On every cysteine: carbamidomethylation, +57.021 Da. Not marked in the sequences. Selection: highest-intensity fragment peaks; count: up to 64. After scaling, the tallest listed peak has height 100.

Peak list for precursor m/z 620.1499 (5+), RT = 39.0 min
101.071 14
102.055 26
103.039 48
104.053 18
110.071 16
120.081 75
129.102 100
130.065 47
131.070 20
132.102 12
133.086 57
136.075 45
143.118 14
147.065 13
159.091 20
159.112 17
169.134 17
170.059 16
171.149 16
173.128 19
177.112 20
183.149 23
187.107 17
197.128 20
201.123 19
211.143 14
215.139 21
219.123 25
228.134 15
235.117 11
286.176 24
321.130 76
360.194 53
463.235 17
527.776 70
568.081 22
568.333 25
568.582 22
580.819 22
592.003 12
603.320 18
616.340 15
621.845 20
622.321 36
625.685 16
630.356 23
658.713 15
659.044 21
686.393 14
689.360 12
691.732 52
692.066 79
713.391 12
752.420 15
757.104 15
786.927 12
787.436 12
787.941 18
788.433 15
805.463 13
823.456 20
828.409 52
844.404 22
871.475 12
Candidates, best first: {"KLLNDEDPVVVTKAAMIVNQLSKKEASR": "good, 90%"}
Mods: none; Chemical formula: C134H234N38O43S; Monoisotopic mass: 3095.7013 Da; Cleavages seen: 13 of 27; Organism: Homo sapiens; Neutral mass: 3095.713 Da; Order not shown by the fragments: K1-E6, M16-I17, N19-L21, S22-R28
Peaks accounted for: y7 = 805.463, y10++ = 580.819, y11++ = 630.356, y13++ = 752.420, y14++ = 787.941, y15++ = 823.456, y16+++ = 592.003, y17+++ = 625.685, y18+++ = 658.713, y19+++ = 691.732, y21+++ = 757.104, b6 = 713.391, b7 = 828.409, b8++ = 463.235, y7-H2O = 787.436, y7-NH3 = 788.433, y11-NH3++ = 621.845, b3-H2O++ = 169.134, b11-NH3++ = 603.320, Q immonium = 101.071, E immonium = 102.055, M immonium = 104.053, y18+++ M+1 = 659.044, y19+++ M+1 = 692.066

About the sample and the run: organism=Homo sapiens. Which fragmentation method? HCD.